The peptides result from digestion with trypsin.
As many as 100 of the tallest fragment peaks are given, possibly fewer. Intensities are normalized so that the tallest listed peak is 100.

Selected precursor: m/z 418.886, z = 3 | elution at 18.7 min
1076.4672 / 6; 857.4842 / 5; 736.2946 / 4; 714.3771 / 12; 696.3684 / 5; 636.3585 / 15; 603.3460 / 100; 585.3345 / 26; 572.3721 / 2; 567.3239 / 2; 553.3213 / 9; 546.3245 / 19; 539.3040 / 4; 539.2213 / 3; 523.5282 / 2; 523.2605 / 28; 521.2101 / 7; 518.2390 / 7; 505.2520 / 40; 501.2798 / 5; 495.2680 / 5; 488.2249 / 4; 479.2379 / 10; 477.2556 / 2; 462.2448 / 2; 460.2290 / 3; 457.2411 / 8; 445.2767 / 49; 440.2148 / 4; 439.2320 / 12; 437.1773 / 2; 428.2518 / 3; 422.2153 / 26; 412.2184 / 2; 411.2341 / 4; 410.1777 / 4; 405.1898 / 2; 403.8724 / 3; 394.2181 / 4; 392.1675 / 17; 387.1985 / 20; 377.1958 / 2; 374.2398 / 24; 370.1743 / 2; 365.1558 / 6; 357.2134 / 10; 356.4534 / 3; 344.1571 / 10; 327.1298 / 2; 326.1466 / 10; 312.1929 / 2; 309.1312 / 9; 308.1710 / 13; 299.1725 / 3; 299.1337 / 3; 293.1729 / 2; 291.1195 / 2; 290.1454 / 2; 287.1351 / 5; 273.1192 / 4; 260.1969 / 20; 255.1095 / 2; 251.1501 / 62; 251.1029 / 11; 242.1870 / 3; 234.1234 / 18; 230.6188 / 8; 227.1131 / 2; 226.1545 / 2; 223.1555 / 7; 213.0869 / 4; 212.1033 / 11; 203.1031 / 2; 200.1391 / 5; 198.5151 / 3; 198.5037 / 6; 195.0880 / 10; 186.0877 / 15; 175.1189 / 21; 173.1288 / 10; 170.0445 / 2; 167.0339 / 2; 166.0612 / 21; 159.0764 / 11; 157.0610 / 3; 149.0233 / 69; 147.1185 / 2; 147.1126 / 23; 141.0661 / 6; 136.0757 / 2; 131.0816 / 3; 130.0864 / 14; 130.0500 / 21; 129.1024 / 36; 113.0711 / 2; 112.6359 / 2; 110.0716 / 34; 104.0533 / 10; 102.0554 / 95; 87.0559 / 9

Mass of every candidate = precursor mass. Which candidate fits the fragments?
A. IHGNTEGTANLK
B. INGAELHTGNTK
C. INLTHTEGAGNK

A, i.e. IHGNTEGTANLK.

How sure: 0.99
Annotated peaks:
* 87.0559 = Imm-N
* 102.0554 = Imm-E
* 110.0716 = Imm-H
* 129.1024 = y(1)-H2O
* 130.0864 = y(1)-NH3
* 131.0816 = int(GT-CO)
* 141.0661 = int(GT-H2O)
* 147.1126 = y(1)
* 159.0764 = int(GT)
* 186.0877 = int(AN)
* 195.0880 = int(HG)
* 223.1555 = a(2)
* 242.1870 = y(2)-H2O
* 251.1501 = b(2)
* 255.1095 = int(GNT-H2O)
* 260.1969 = y(2)
* 273.1192 = int(GNT)
* 287.1351 = int(TAN)
* 293.1729 = y(6)-H2O++
* 299.1725 = int(ANL)
* 308.1710 = b(3)
* 309.1312 = int(HGN)
* 344.1571 = int(GTAN)
* 357.2134 = y(3)-NH3
* 374.2398 = y(3)
* 394.2181 = a(4)
* 405.1898 = b(4)-NH3
* 410.1777 = int(HGNT)
* 422.2153 = b(4)
* 428.2518 = y(4)-NH3
* 445.2767 = y(4)
* 495.2680 = a(5)
* 505.2520 = b(5)-H2O
* 523.2605 = b(5)
* 546.3245 = y(5)
* 585.3345 = y(6)-H2O
* 603.3460 = y(6)
* 714.3771 = y(7)-H2O